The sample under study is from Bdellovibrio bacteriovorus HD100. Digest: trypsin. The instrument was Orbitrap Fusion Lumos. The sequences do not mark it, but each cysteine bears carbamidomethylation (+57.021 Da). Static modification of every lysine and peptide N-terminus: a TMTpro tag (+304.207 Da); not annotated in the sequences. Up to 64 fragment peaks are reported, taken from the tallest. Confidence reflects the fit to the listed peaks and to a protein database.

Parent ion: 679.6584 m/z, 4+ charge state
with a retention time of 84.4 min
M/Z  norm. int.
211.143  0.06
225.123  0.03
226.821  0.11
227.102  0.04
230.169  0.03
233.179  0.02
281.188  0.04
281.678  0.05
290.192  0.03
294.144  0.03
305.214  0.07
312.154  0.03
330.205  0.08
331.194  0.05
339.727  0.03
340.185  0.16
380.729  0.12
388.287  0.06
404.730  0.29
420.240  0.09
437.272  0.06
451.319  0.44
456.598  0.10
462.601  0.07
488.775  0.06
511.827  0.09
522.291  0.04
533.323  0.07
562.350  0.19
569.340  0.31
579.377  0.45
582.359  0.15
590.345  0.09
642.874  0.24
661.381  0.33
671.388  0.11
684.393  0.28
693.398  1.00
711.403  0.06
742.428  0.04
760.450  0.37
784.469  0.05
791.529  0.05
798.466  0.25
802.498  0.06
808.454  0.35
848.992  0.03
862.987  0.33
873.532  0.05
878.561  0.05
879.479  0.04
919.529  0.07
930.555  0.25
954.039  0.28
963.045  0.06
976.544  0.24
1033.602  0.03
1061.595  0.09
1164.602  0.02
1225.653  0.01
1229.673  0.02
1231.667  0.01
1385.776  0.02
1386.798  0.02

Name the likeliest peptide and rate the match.
IDGKDFTPIELSIVQK - firm, 99%

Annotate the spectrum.
PI internal 211.143, y2-NH3²⁺ 281.678, y2²⁺ 290.192, cleaved tag 305.214, y3²⁺ 339.727, PIE internal 340.185, y1 451.319, b4²⁺ 511.827, b2 533.323, a3 562.350, b5²⁺ 569.340, y2 579.377, b3 590.345, b6²⁺ 642.874, b7-H2O²⁺ 684.393, b7²⁺ 693.398, y4 791.529, b9²⁺ 798.466, b10²⁺ 862.987, y5 878.561, b11²⁺ 919.529, b12-H2O²⁺ 954.039, b12²⁺ 963.045, b7 1385.776

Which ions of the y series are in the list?
y1, y2, y3, y4 and y5.

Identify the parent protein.
Flagellar motor switch protein FliM (fliM, Q6MI46), residues 149 to 164.

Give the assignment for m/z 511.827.
The ion at m/z 511.827 is b4²⁺, corresponding to the first 4 residues (IDGK), charge 2+.